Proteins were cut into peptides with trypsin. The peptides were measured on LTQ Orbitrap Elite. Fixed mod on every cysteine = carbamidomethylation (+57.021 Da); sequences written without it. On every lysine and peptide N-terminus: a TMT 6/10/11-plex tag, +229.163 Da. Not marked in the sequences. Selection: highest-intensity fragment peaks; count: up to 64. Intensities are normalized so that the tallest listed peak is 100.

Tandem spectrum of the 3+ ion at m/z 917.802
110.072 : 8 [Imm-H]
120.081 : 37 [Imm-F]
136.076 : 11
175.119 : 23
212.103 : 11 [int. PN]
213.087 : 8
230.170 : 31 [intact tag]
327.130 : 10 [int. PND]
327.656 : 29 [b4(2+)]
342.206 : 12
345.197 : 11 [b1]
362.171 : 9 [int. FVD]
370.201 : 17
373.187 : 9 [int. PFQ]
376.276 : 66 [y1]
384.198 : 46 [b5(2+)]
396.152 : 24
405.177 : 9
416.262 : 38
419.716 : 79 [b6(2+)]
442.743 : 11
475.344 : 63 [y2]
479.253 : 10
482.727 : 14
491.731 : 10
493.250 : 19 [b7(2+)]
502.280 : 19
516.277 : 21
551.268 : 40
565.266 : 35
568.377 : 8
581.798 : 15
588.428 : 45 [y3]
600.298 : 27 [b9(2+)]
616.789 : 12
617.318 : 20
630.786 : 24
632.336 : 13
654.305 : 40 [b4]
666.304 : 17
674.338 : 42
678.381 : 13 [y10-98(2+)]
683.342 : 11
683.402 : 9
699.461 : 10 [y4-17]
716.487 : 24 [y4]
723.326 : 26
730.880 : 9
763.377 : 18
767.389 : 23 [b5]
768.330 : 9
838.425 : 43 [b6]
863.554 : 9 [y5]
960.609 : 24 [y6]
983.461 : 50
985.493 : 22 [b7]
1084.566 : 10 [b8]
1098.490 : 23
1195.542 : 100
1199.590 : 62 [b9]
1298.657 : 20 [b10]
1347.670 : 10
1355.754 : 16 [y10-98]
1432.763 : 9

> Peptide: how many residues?
Residue count: 20.

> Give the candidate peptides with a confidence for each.
DHGDLAFVDVPNDS[Phospho]PFQIVK (prob. 99%)

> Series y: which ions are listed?
y1, y2, y3, y4, y5 and y6.